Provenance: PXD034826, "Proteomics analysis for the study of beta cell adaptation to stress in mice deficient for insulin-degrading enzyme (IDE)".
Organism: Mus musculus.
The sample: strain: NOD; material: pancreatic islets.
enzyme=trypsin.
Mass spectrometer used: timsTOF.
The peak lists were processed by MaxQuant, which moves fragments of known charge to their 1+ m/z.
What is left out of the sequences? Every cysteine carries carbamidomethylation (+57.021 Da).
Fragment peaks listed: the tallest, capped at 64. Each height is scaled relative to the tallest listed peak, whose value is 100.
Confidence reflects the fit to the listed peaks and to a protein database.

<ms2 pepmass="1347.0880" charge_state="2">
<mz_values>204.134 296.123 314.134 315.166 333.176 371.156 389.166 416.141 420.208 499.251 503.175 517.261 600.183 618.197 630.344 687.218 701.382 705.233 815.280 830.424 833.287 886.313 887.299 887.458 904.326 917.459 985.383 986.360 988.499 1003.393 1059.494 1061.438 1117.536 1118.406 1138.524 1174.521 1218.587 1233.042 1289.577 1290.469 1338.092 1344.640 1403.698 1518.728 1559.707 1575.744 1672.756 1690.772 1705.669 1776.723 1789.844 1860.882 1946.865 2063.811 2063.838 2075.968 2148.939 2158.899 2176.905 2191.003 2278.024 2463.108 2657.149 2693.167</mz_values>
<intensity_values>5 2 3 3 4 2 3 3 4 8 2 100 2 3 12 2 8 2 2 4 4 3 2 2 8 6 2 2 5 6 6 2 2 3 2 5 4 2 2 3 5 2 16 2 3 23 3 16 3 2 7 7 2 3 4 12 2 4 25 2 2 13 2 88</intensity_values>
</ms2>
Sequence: DDGQSDSQAVDGDGKTEASEALPSEGK, 99%
Elemental formula: C106H169N31O51
Monoisotopic mass: 2692.1584 Da
Mass error: +1.1 ppm
Matched intensity: 92%
Backbone bonds with an ion: 23 of 26
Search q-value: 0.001
Measured neutral mass: 2692.161 Da
Stretches of unproven order: G3-Q4, G14-K15, G26-K27
Peak identities: y2+ 204.134 | int(PSE-H2O) 296.123 | int(PSE) 314.134 | y3-H2O+ 315.166 | y3+ 333.176 | int(PSEG) 371.156 | int(TEAS) 389.166 | b4+ 416.141 | y4+ 420.208 | y5-H2O+ 499.251 | b5+ 503.175 | y5+ 517.261 | b6-H2O+ 600.183 | b6+ 618.197 | y6+ 630.344 | b7-H2O+ 687.218 | y7+ 701.382 | b7+ 705.233 | b8-H2O+ 815.280 | y8+ 830.424 | b8+ 833.287 | b9-H2O+ 886.313 | b9-NH3+ 887.299 | b9+ 904.326 | y9+ 917.459 | b10-H2O+ 985.383 | b10-NH3+ 986.360 | y10+ 988.499 | b10+ 1003.393 | y11+ 1117.536 | y12+ 1218.587 | y26++ 1289.577 | b13+ 1290.469 | y14+ 1403.698 | y15+ 1518.728 | y16+ 1575.744 | y17-H2O+ 1672.756 | y17+ 1690.772 | b17+ 1705.669 | b18+ 1776.723 | y18+ 1789.844 | y19+ 1860.882 | b21+ 2063.838 | y21+ 2075.968 | b22-H2O+ 2158.899 | b22+ 2176.905 | y22+ 2191.003 | y23+ 2278.024 | y25+ 2463.108 | precursor+ 2693.167